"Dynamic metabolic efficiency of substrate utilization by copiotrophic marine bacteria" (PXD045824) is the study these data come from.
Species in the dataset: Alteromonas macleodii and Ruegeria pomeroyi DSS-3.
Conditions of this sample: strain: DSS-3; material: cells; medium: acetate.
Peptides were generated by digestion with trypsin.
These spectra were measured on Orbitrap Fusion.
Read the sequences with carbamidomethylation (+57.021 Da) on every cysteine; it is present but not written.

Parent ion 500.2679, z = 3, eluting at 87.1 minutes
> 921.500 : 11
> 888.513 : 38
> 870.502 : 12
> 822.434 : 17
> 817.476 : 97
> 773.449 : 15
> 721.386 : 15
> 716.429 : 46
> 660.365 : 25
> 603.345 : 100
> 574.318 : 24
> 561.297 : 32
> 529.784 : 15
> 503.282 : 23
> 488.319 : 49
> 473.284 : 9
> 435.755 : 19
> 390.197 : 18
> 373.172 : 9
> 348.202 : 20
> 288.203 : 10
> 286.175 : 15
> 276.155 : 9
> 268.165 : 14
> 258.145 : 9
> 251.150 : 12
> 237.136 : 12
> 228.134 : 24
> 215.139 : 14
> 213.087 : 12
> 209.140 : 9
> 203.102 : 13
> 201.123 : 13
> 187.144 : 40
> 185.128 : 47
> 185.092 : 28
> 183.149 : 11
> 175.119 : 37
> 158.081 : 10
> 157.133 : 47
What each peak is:
m/z 203.102: a2+
m/z 213.087: b2-H2O+
m/z 258.145: y2-H2O+
m/z 276.155: y2+
m/z 373.172: y3-NH3+
m/z 390.197: y3+
m/z 503.282: y4+
m/z 529.784: y9++
m/z 574.318: y5+
m/z 721.386: y6+
m/z 822.434: y7+
m/z 921.500: y8+
Call: ETPIHVTFALNEK
Conf.: 99%
Molecular formula: C68H107N17O21 | Calculated monoisotopic mass: 1497.7827 Da | Error: -0.6 ppm | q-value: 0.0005 | Taxon: Ruegeria pomeroyi | Order taken from the database: E1-I4, E12-K13
Probably co-isolated: GGILVSLADR (2+, m/z 500.79): y1+ 175.119, b3+ 228.134, y5+ 561.297, y6+ 660.365, y7+ 773.449